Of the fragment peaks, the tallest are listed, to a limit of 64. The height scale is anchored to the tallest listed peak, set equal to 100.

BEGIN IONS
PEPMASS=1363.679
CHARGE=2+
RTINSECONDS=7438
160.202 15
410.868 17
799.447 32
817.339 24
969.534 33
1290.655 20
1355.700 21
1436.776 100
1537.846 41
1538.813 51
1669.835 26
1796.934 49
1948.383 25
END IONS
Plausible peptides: {"GSGSAGWDVIQMTPQEIAVNLRPGDK": 0.90}
PTMs: none
Molecular formula: C117H188N34O39S
Theoretical neutral mass: 2725.3494 Da
Share of listed intensity explained: 66%
Backbone bonds with an ion: 7 of 25
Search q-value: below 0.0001
Source protein: Integrin beta-5 (ITGB5, P18084)
Order not shown by the fragments: G1-V9, Q11-M12, P14-I17, A18-V19, N20-D25
Labelled peaks: 799.45 y7, 969.53 y9, 1436.78 y13, 1537.85 y14, 1796.93 y16, 817.34 b9, 1290.66 b25++

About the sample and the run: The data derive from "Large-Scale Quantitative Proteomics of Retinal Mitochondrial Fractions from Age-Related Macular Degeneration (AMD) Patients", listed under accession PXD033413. The sample was prepared from Homo sapiens. The sample: material: retinal pigment epithelium, organelle-enriched fraction; clinical group: early AMD (Minnesota Grading System stage 2). The peptides result from digestion with trypsin. MS/MS acquired on Orbitrap Fusion Lumos.